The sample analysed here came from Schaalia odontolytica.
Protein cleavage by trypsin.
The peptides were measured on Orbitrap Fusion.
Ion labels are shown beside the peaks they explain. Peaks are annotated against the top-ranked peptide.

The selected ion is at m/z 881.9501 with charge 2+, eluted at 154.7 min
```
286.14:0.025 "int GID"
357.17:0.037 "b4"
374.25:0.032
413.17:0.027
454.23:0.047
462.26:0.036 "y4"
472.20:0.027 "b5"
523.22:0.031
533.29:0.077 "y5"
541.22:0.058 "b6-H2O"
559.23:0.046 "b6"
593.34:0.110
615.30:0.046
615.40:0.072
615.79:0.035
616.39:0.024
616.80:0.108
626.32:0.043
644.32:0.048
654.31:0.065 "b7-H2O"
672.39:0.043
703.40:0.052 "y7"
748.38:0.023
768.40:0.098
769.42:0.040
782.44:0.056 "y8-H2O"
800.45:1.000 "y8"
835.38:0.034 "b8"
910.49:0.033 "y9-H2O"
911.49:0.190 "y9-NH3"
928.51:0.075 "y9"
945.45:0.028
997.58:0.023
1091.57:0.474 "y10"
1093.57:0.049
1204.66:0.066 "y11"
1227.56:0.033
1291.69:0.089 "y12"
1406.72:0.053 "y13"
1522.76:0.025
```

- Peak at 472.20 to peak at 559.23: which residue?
  It works out to 87.03, which fits serine (S) (residue mass 87.03).

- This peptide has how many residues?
  The peptide has 17 residues.

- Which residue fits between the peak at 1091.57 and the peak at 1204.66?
  Difference 113.09, in line with leucine or isoleucine (L/I) (residue mass 113.08).

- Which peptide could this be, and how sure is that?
  AGIDDSIYQPGLADLSK
Confidence: very high